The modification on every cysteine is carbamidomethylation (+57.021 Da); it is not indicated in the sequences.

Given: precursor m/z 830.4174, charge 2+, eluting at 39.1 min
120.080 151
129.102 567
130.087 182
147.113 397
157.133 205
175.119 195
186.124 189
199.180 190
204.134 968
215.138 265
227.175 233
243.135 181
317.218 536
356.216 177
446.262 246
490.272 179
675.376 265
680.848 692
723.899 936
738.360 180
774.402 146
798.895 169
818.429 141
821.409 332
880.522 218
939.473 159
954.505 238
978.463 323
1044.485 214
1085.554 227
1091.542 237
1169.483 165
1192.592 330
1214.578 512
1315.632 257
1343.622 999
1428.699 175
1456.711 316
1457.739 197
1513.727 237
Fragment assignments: 129.102 is y1-18, 130.087 is y1-17, 147.113 is y1, 157.133 is a2, 186.124 is y2-18, 204.134 is y2, 215.138 is EL-28 internal, 243.135 is EL internal, 317.218 is y3, 446.262 is y4, 680.848 is y12^2, 738.360 is y13^2, 821.409 is parent-18^2, 954.505 is b9, 1214.578 is b11, 1315.632 is a12, 1343.622 is b12, 1456.711 is b13, 1513.727 is b14
Plausible peptides:
1) ALDGLQREAMEELGK (prob. 0.99)
Modifications: none | Precursor neutral mass: 1658.820 Da

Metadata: The sample: run type: standard. Ion dissociation was performed by HCD. The peptides are synthetic standards.